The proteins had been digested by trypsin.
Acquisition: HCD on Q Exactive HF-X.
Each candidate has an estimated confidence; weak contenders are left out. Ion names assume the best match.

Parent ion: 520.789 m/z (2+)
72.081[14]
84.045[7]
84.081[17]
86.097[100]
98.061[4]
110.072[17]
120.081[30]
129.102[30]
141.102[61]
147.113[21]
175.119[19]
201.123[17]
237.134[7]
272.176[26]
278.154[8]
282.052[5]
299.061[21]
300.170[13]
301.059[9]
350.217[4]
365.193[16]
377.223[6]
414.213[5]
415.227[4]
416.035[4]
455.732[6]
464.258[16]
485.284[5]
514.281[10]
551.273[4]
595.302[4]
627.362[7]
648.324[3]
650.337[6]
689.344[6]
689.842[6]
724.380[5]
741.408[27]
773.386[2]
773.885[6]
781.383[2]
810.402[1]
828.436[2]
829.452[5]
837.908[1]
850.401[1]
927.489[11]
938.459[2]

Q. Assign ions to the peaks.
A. y1 +K at 147.113, y2 +M at 278.154, y3 +V at 377.223, y4 +H at 514.281, y5 +L at 627.362, y6 +N at 741.408, y7 +W at 927.489, b2 +LW at 300.170, b3 +N at 414.213, y1-H2O at 129.102, y6-NH3 at 724.380, y7-NH3^2 at 455.732, a2 at 272.176, internal HV at 237.134, internal LHV at 350.217, internal NLH at 365.193, internal NLHV at 464.258, internal WNLH at 551.273, imm(V) at 72.081, imm(K-NH3) at 84.081, imm(L/I) at 86.097, imm(H) at 110.072

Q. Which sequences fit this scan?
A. LWNLHVMK - confident, 99%

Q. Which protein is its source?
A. Polycomb protein Suz12 (Suz12, Q80U70), residues 618 to 625.

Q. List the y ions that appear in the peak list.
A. y1, y2, y3, y4, y5, y6 and y7.

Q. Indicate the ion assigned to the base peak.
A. The peak at m/z 86.097 is imm(L/I): the immonium ion of leucine or isoleucine.

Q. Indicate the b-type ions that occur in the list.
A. b2 and b3.